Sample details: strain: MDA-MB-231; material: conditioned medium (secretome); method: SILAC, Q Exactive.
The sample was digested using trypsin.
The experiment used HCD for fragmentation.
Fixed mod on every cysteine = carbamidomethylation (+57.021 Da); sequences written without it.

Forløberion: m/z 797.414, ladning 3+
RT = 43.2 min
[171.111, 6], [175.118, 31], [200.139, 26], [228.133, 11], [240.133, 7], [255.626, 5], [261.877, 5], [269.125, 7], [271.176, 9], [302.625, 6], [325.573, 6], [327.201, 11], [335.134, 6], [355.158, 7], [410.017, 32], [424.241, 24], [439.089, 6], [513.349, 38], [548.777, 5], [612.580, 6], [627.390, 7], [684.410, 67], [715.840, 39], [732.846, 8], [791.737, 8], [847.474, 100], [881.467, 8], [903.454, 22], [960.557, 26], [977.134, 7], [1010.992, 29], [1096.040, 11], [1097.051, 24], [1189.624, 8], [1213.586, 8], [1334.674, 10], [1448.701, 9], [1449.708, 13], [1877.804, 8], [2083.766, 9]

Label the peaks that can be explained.
int AV at 171.111; y(1)+ at 175.118; b(2)+ at 200.139; int GNP at 269.125; b(3)+ at 271.176; int YGN at 335.134; y(7)++ at 424.241; y(4)+ at 513.349; y(5)+ at 627.390; y(6)+ at 684.410; b(14)++ at 715.840; prec-NH3+++ at 791.737; y(7)+ at 847.474; y(8)+ at 960.557; y(18)++ at 1010.992; y(20)++ at 1096.040; y(10)+ at 1189.624; y(13)+ at 1448.701; y(13)+ iso1 at 1449.708

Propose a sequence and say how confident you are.
AKAVSEKEVDSGNDIYGNPIKR
Confidence: almost certain

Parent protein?
Metalloproteinase inhibitor 2 (TIMP2, P16035), residues 47 to 68.

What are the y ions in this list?
y1, y4, y5, y6, y7, y8, y10, y13, y18 and y20.

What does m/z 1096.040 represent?
m/z 1096.040 is y(20)++: the last 20 residues (AVSEKEVDSGNDIYGNPIKR), charge 2+.

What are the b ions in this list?
b2, b3 and b14.